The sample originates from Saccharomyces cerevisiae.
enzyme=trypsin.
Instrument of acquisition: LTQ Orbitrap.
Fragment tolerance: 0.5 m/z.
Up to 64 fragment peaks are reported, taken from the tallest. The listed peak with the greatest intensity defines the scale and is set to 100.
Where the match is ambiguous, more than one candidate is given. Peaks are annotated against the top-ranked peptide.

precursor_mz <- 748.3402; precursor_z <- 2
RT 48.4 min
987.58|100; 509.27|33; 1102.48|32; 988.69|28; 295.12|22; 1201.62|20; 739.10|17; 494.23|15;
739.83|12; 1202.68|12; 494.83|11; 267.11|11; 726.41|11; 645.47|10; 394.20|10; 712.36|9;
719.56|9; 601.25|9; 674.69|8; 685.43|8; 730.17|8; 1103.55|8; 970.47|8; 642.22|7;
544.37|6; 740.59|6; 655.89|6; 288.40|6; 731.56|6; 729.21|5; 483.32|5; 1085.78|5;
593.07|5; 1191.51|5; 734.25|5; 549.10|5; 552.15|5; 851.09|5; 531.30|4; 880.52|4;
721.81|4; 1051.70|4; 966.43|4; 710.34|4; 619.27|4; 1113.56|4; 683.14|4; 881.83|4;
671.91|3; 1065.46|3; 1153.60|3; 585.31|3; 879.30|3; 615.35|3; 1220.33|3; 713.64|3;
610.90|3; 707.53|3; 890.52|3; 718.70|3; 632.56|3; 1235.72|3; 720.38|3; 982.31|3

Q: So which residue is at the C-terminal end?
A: R (arginine).

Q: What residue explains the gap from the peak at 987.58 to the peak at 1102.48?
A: A gap of 114.90 fits aspartate (D), residue mass 115.03.

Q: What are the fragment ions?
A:
288.40  y2+
531.30  y4+
645.47  y5+
890.52  y7+
987.58  y8+
494.23  y8++
1102.48  y9+
1201.62  y10+
601.25  y10++
295.12  b2+
394.20  b3+
509.27  b4+
970.47  y8-NH3+
1191.51  b10-NH3+
267.11  a2+
988.69  y8+ isotope
1103.55  y9+ isotope
1202.68  y10+ isotope

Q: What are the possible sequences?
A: MYVDPMNNNEIR [near certain]

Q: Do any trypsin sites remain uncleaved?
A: There are none.

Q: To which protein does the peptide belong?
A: cAMP-dependent protein kinase type 3 (TPK3, P05986), residues 1 to 12.

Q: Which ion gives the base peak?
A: It is y8+ at m/z 987.58: the last 8 residues (PMNNNEIR), charge 1+.